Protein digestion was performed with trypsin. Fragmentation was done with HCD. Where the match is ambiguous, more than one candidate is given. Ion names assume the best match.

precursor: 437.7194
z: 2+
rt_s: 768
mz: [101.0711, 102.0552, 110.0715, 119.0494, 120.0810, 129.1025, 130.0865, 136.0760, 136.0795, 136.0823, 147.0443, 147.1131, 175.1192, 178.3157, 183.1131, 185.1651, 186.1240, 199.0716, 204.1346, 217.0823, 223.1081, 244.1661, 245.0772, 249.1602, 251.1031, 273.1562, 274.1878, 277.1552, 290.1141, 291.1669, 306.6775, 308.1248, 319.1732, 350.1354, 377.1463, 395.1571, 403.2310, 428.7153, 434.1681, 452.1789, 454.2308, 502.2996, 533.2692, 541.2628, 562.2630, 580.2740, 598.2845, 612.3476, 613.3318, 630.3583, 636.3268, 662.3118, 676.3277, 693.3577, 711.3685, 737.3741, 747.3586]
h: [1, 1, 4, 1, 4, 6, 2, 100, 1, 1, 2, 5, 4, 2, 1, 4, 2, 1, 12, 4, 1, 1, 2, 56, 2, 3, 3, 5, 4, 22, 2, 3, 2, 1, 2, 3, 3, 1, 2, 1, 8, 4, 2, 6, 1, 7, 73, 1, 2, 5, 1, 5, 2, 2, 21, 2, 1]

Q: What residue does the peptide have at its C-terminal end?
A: Lysine, written K.

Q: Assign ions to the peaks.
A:
y1 +K: 147.11
y2 +G: 204.13
y3 +S: 291.17
y4 +Y: 454.23
y5 +S: 541.26
y6 +G: 598.28
y7 +L: 711.37
b2 +YL: 277.16
y1-H2O: 129.10
y1-NH3: 130.09
y2-H2O: 186.12
y3-H2O: 273.16
y6-H2O: 580.27
y7-H2O: 693.36
a2: 249.16
precursor-H2O 2+: 428.72
int(SY-CO): 223.11
int(SY): 251.10
int(GSY-H2O): 290.11
int(GSY): 308.12
int(GSYS): 395.16
imm(Y): 136.08

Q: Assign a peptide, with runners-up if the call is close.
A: YLGSYSGK (confidence 99%)

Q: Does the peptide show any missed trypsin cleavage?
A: No missed sites.

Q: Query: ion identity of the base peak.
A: The ion imm(Y) gives the peak at m/z 136.0760; it corresponds to the immonium ion of tyrosine.